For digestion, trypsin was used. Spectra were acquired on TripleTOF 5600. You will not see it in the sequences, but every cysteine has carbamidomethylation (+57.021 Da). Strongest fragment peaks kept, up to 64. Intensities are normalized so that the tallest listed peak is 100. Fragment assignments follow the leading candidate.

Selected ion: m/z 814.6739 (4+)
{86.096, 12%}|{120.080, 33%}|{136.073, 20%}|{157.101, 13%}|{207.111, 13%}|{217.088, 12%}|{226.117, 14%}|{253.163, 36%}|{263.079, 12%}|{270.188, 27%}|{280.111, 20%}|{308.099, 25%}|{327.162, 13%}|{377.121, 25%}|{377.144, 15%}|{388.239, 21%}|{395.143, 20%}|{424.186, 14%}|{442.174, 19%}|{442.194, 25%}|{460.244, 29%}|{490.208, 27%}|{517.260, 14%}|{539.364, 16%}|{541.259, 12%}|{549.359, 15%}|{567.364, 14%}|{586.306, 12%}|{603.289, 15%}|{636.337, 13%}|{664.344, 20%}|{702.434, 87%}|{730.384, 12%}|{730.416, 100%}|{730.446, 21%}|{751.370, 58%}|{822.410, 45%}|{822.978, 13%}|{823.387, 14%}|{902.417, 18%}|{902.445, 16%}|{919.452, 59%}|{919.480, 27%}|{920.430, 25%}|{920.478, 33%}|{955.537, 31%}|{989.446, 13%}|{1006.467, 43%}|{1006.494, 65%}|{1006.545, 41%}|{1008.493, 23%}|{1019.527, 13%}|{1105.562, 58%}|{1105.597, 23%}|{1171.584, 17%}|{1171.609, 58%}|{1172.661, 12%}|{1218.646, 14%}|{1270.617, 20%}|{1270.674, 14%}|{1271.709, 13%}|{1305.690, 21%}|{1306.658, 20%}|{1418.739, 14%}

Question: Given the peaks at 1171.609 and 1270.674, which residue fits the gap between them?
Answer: Gap of 99.065 observed, consistent with residue mass 99.068 for valine (V).

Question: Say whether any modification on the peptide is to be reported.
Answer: The answer is no.

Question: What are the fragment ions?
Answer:
86.096	immonium L/I
120.080	immonium F
226.117	internal PQ
253.163	b2-NH3
270.188	b2
442.194	internal PQTD
460.244	y8++
539.364	a5
541.259	internal PQTDV
549.359	b5-H2O
567.364	b5
586.306	b10++
664.344	y5
730.416	b6
751.370	y6
822.410	y7
902.445	y8-NH3
919.452	y8
955.537	b8
1006.494	y9
1019.527	b17++
1105.562	y10
1171.609	b10
1218.646	y11
1270.674	b11
1305.690	y12

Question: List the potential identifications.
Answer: LRPLSYPQTDVFLICFSLVSPASFENVR (confident)

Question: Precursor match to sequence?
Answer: -4.1 ppm, based on a calculated m/z of 814.6772.

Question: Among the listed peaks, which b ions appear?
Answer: b2, b5, b6, b8, b10, b11 and b17.